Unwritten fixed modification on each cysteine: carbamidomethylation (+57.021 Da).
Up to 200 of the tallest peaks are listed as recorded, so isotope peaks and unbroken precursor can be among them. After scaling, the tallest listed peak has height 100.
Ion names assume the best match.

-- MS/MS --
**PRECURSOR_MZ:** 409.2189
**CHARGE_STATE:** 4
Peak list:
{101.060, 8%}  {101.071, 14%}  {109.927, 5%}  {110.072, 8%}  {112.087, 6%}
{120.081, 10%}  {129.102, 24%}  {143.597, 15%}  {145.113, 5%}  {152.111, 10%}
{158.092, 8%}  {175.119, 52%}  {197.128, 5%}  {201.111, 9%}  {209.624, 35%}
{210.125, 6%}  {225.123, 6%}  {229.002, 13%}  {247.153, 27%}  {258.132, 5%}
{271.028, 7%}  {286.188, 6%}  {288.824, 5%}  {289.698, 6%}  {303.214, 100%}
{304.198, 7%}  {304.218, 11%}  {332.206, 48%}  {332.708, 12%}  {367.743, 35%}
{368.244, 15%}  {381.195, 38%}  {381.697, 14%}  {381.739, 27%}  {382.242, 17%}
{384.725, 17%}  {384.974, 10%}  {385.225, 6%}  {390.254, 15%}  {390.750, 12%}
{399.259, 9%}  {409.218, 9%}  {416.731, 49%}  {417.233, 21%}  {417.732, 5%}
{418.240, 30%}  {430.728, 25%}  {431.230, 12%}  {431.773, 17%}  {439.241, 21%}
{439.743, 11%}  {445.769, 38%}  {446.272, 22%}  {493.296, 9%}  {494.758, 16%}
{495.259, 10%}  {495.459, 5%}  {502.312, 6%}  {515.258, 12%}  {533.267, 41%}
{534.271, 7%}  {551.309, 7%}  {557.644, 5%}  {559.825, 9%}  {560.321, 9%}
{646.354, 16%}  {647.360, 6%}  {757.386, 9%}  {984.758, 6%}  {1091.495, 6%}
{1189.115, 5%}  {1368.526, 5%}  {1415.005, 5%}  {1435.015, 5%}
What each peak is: 303.214 y2, 175.119 y1, 332.206 b6-H3PO4(2+), 533.267 y4, 445.769 b8-H3PO4(2+), 381.195 b6(2+), 209.624 y3(2+), 418.240 y3, 247.153 b4-H3PO4(2+), 381.739 b7-H3PO4(2+), 430.728 b7(2+), 446.272 b8-H3PO4(2+) 13C, 382.242 b7-H3PO4(2+) 13C, 384.725 precursor-H3PO4(4+), 646.354 y5, 494.758 b8(2+), 143.597 y2-NH3(2+), 381.697 b6(2+) 13C, 101.071 Q immonium, 431.230 b7(2+) 13C, 332.708 b6-H3PO4(2+) 13C, 515.258 y4-H2O, 304.218 y2 13C, 152.111 y2(2+), 495.259 b8(2+) 13C, 384.974 precursor-H3PO4(4+) 13C, 757.386 y6-NH3, 409.218 precursor(4+), 201.111 y3-NH3(2+), 493.296 b4-H3PO4, 559.825 b10-H3PO4(2+), 560.321 b10-H3PO4(2+) 13C, 158.092 y1-NH3, 534.271 y4 13C, 385.225 precursor-H3PO4(4+) 13C2, 502.312 b9-H3PO4(2+), 647.360 y5 13C, 286.188 y2-NH3, 112.087 R-NH3 immonium, 210.125 y3(2+) 13C, 258.132 y4-H2O(2+)
Interpretation: RRPT(+79.97)LGVQLDDKR [confident]
Organism: Homo sapiens | Measured neutral mass: 1632.846 Da

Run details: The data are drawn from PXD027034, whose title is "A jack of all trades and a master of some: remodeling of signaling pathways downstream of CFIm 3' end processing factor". The biological source of the sample is Homo sapiens. Experimental condition: material: cultured cells (cell line). Instrument for these spectra: Q Exactive HF.